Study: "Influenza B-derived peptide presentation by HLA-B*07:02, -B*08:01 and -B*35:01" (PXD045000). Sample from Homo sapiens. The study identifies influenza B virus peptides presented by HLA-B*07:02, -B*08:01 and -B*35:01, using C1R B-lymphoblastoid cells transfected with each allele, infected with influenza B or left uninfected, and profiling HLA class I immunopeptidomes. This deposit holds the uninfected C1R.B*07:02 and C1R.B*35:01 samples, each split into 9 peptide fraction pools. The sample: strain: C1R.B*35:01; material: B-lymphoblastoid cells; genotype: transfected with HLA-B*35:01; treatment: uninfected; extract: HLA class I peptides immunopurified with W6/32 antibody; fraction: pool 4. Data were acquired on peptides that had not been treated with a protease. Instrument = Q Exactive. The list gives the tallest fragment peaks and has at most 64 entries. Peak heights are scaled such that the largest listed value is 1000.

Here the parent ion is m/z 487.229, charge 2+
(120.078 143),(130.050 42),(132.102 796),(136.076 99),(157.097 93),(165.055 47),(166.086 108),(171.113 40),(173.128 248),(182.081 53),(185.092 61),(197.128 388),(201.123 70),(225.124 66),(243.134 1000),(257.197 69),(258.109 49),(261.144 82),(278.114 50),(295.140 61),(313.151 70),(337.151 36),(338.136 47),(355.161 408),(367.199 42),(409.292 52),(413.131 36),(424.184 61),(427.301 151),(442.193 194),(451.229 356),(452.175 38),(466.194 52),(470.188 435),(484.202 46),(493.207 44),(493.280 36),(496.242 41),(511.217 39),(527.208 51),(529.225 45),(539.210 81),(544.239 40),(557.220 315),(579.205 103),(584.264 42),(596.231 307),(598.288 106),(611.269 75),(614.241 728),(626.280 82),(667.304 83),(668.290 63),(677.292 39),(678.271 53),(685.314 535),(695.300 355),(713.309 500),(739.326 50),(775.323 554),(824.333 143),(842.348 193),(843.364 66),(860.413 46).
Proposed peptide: SPQEDGVEL
Est. probability: 99%
Modified residues: none | Theoretical neutral mass: 972.4400 Da | Bonds covered: 7 of 8 | Protein match: DNA topoisomerase 2-alpha (TOP2A, P11388) | Residues the ladder does not order: S1-P2
Labelled peaks: 132.102 [y1], 157.097 [a2], 185.092 [b2], 243.134 [y2-H2O], 258.109 [internal-QE], 261.144 [y2], 295.140 [b3-H2O], 313.151 [b3], 337.151 [internal-PQE-H2O], 355.161 [internal-PQE], 424.184 [b4-H2O], 442.193 [b4], 470.188 [internal-PQED], 527.208 [internal-PQEDG], 529.225 [a5], 539.210 [b5-H2O], 557.220 [b5], 596.231 [b6-H2O], 614.241 [b6], 626.280 [internal-PQEDGV], 685.314 [a7], 695.300 [b7-H2O], 713.309 [b7], 842.348 [b8]